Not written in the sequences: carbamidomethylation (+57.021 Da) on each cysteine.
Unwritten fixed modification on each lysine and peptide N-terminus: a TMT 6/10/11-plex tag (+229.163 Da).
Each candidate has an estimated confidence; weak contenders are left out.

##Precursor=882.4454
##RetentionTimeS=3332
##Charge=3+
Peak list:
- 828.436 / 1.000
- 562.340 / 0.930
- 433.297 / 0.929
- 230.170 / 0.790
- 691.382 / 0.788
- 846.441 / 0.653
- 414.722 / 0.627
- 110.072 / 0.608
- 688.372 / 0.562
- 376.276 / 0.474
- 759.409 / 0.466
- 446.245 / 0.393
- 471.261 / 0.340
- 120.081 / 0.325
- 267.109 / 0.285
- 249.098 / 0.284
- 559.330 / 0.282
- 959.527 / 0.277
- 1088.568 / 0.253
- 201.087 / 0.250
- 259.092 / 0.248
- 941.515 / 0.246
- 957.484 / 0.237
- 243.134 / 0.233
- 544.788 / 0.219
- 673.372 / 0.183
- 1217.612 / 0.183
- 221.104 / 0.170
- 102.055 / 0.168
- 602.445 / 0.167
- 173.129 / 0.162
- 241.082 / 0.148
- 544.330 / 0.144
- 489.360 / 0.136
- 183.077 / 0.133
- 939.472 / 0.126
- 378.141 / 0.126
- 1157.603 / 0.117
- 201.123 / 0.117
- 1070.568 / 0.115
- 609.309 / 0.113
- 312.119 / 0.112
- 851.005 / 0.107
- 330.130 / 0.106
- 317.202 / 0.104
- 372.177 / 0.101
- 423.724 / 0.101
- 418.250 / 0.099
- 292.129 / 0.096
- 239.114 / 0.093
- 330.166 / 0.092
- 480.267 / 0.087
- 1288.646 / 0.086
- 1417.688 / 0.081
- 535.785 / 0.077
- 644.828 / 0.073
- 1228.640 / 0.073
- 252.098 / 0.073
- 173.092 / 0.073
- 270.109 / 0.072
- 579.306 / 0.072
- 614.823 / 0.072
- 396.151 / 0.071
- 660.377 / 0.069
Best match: SELQ[+0.9840]ASLEEAEASLEHEEGK
Probability: 99%
PTMs: deamidation on Q4
Elemental formula: C106[13C]8H183N25[15N]2O44
Precursor mass error: +0.8 ppm
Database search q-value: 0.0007
Taxon: Mus musculus
Neutral mass: 2644.314 Da
Order taken from the database: none
Fragment annotation: 102.055 is imm(E), 110.072 is imm(H), 173.092 is internal-Q[+0.9840]A-CO, 173.129 is internal-SL-CO, 201.087 is internal-Q[+0.9840]A, 201.123 is internal-SL, 230.170 is tag ion, 239.114 is internal-EH-CO, 241.082 is internal-EE-H2O, 243.134 is internal-EL, 249.098 is internal-EH-H2O, 259.092 is internal-EE, 267.109 is internal-EH, 312.119 is internal-EEA-H2O, 317.202 is b(1), 330.130 is internal-EEA, 330.166 is internal-SLE, 372.177 is internal-ELQ[+0.9840], 376.276 is y(1), 378.141 is internal-EHE-H2O, 396.151 is internal-EHE, 414.722 is y(5)²⁺, 418.250 is a(2), 433.297 is y(2), 446.245 is b(2), 535.785 is y(7)²⁺, 544.330 is y(3)-H2O, 559.330 is b(3), 562.340 is y(3), 579.306 is y(8)²⁺, 614.823 is y(9)²⁺, 660.377 is a(4), 673.372 is y(4)-H2O, 688.372 is b(4), 691.382 is y(4), 759.409 is b(5), 828.436 is y(5), 846.441 is b(6), 939.472 is y(6)-H2O, 941.515 is b(7)-H2O, 957.484 is y(6), 959.527 is b(7), 1070.568 is y(7), 1088.568 is b(8), 1157.603 is y(8), 1217.612 is b(9), 1228.640 is y(9), 1288.646 is b(10), 1417.688 is b(11)

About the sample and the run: Species sampled: Mus musculus. Sample conditions: strain: C57BL/6 background; material: tibialis anterior muscle; health: mixed: healthy and Duchenne muscular dystrophy models; time: 80 weeks of age; multiplexed genotypes: wild type, mdx, mdx52 (3 mice each); fraction: IEF fraction 21. The sample was digested using trypsin. Instrument used: Q Exactive. Fragmentation used: HCD.